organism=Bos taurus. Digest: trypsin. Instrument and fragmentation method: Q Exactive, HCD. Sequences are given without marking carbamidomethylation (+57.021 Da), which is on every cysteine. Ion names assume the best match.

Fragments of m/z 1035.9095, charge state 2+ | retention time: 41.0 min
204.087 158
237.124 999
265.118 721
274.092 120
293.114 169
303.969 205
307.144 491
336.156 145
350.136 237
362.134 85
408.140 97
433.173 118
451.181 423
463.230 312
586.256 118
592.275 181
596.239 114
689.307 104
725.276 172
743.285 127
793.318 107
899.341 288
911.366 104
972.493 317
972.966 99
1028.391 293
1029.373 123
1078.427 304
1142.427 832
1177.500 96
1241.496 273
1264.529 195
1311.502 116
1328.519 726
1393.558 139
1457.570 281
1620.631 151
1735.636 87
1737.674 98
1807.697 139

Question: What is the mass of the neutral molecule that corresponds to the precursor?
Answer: 2069.804 Da. Working: subtract the proton mass 1.00728 from the m/z, then multiply by 2.

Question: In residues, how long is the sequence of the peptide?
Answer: 17 residues long.

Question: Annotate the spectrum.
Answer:
307.144  y2 +CK
463.230  y4 +GV
592.275  y5 +E
899.341  y7 +CM[Oxidation]
1028.391  y8 +E
1142.427  y9 +N
1241.496  y10 +V
1328.519  y11 +S
1457.570  y12 +E
1620.631  y13 +Y
265.118  b2 +TY
336.156  b3 +A
451.181  b4 +D
743.285  b6 +YE
1078.427  y9-CH4SO
1177.500  y10-CH4SO
1264.529  y11-CH4SO
1311.502  y11-NH3
433.173  b4-H2O
596.239  b5-H2O
725.276  b6-H2O
911.366  b8-H2O
237.124  a2
293.114  YE internal
350.136  YAD internal
408.140  DYE internal

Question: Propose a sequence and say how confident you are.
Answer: TYADYESVNECM[Oxidation]EGVCK (very high, 99%)

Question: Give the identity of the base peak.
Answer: m/z 237.124 is identified as a2, representing the first 2 residues (TY), charge 1+, minus CO.